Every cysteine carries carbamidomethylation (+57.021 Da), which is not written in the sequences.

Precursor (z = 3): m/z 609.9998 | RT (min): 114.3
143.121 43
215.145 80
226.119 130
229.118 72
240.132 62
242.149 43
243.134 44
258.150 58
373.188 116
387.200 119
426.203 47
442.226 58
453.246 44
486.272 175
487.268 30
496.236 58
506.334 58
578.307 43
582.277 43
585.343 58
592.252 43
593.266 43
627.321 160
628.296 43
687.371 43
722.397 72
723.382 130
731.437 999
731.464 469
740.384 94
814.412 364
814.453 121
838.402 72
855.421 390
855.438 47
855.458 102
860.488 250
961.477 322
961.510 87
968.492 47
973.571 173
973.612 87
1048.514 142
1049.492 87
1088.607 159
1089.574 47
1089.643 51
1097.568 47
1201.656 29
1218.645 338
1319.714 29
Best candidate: QLAEANLDLEPQFLVK 0.99
Modifications: none; Mass error: -0.1 ppm; Share of listed intensity explained: 51%; Backbone bonds with an ion: 8 of 15; Taxon: Fasciola hepatica; Order not shown by the fragments: Q1-L2, A3-E4, A5-N6, P11-Q12, F13-K16
Peaks accounted for: 226.12 int. PQ; 229.12 int. LD; 242.15 b2; 243.13 int. LE; 373.19 int. PQF; 442.23 b4; 486.27 int. PQFL; 496.24 b5-NH3; 506.33 y4; 585.34 int. PQFLV; 627.32 b6; 722.40 b7-H2O; 731.44 y6; 740.38 b7; 838.40 b8-NH3; 855.42 b8; 860.49 y7; 968.49 b9; 973.57 y8; 1088.61 y9; 1097.57 b10

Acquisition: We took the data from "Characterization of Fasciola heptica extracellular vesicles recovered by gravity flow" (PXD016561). The analysed material came from Fasciola hepatica. Experimental condition: material: extracellular vesicles from excretory-secretory products; time: adult stage, 5 h culture; extract: gravity flow dialysis isolation. Protein cleavage by trypsin.